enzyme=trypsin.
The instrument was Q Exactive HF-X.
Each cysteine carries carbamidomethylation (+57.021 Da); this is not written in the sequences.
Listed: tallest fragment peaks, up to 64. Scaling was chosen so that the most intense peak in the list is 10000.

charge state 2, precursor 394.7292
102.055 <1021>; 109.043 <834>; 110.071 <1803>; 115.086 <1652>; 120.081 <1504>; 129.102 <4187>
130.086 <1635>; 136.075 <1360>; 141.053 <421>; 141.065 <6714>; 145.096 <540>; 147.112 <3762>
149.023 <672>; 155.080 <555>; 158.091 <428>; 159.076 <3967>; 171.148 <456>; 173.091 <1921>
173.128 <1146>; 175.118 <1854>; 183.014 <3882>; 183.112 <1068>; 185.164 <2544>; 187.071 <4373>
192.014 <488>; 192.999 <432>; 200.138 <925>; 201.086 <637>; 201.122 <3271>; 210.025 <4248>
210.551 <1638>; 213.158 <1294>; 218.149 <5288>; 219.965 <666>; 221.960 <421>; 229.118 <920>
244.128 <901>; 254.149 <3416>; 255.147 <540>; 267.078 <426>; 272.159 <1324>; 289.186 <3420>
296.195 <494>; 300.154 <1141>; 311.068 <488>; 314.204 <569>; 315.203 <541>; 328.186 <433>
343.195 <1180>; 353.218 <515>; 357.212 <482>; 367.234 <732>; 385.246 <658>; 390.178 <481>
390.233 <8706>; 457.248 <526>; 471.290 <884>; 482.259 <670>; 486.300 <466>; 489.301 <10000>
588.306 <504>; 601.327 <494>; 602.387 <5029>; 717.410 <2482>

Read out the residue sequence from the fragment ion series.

From precursor m/z 394.7292 and charge 2+, the neutral mass comes to 787.444 Da.

Reading the y ions from the C-terminus, with water plus a proton (19.018) as the start:
y1 147.112: +128.094 = K
y2 218.149: +71.037 = A
y3 289.186: +71.037 = A
y4 390.233: +101.047 = T
y5 489.301: +99.068 = V
y6 602.387: +113.086 = L/I
y7 717.410: +115.023 = D
Final y -> MH+: 71.04 = A

b series, read from the N-terminus, beginning at a proton (1.007):
b? 187.071: +186.064 = a gap that could be W, or A + D, or E + G
b? 300.154: +113.083 = L/I

Match = ADIVTAAK, mass (calc.) = 787.444 Da. The ladders do not distinguish L from I.

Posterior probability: 99%
Interpreted peaks: y1-H2O 129.102; y1-NH3 130.086; int TA-CO 145.096; y1 147.112; int TA-H2O 155.080; a2 159.076; int TA 173.091; int IV-CO 185.164; b2 187.071; y2-H2O 200.138; y2-NH3 201.122; int IV 213.158; y2 218.149; int DI 229.118; int TAA 244.128; a3 272.159; y3 289.186; int IVT-H2O 296.195; b3 300.154; int IVT 314.204; int DIV 328.186; int VTAA 343.195; y4 390.233; y5-H2O 471.290; b5-H2O 482.259; y5 489.301; y6 602.387; y7 717.410